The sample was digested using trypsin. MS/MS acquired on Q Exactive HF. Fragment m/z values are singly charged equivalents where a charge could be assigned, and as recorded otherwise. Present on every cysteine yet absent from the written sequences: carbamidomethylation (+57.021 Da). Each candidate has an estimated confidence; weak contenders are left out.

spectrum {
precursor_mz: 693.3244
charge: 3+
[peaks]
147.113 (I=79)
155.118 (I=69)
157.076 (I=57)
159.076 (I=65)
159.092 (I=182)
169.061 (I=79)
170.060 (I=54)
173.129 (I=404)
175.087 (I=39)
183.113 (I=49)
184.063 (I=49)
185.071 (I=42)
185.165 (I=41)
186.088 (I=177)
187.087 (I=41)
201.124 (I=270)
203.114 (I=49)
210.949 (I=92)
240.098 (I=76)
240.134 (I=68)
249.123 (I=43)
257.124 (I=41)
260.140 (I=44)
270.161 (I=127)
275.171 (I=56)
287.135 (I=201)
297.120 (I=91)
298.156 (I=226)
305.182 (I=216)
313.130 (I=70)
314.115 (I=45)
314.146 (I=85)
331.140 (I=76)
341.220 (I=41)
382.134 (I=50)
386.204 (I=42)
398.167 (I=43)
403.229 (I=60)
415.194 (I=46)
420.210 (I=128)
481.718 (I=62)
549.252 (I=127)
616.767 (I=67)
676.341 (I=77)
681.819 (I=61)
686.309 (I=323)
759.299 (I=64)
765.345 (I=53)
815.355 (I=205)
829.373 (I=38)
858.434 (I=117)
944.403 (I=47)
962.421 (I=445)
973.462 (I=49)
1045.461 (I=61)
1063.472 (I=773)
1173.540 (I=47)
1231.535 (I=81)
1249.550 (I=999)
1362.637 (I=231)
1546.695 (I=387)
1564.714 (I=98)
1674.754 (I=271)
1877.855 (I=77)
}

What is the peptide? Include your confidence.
{"VTGQQW[+15.9949]LWTFEHEDGTK": 0.90}

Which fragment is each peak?
147.113: y1+, 159.076: int(TG), 159.092: immonium W, 173.129: a2+, 183.113: b2-H2O+, 186.088: int(GQ), 201.124: b2+, 240.134: b3-H2O+, 249.123: int(TF), 257.124: int(QQ), 287.135: int(TGQ), 305.182: y3+, 314.146: int(GQQ), 331.140: int(QW[+15.9949]), 382.134: int(HED), 386.204: b4+, 415.194: int(TGQQ), 420.210: y4+, 481.718: y8++, 549.252: y5+, 616.767: y10-NH3++, 681.819: y11++, 686.309: y6+, 815.355: y7+, 962.421: y8+, 1045.461: y9-H2O+, 1063.472: y9+, 1231.535: y10-H2O+, 1249.550: y10+, 1362.637: y11+, 1546.695: y12-H2O+, 1564.714: y12+, 1674.754: y13-H2O+, 1877.855: y15+

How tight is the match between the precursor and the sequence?
The calculated m/z comes out at 693.3253, for an error of -1.3 ppm.

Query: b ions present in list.
b2 and b4.